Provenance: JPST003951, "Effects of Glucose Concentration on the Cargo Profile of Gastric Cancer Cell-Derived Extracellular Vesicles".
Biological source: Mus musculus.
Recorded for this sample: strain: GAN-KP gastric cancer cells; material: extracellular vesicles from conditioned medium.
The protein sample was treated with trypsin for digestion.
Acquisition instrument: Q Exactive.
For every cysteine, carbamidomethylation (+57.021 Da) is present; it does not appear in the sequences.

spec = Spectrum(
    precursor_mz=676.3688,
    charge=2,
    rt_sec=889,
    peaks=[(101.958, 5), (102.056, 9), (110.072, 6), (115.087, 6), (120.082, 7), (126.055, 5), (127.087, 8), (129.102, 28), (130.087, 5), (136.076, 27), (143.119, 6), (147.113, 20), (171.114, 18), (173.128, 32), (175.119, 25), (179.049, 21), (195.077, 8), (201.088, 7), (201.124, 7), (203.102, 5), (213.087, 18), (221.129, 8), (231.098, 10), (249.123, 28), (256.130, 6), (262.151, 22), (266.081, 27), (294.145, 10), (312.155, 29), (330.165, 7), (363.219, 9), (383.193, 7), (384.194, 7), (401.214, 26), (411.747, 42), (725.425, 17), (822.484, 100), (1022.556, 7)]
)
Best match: ETVAEPPKVPER [99%]
Molecular formula: C59H98N16O20
Calculated mass: 1350.7143 Da
Precursor mass error: +6.4 ppm
Share of listed intensity explained: 61%
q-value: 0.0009
From protein: InaD-like protein (Patj, Q63ZW7)
Species: Mus musculus
Neutral mass: 1350.723 Da
Matched peaks: 102.056 a1 | 143.119 internal-VA-CO | 171.114 internal-VA | 173.128 internal-TV-CO | 175.119 y1 | 201.088 internal-AE | 201.124 internal-TV | 203.102 a2 | 213.087 b2-H2O | 231.098 b2 | 312.155 b3-H2O | 330.165 b3 | 363.219 y6++ | 383.193 b4-H2O | 384.194 y3-NH3 | 401.214 y3 | 411.747 y7++ | 725.425 y6 | 822.484 y7 | 1022.556 y9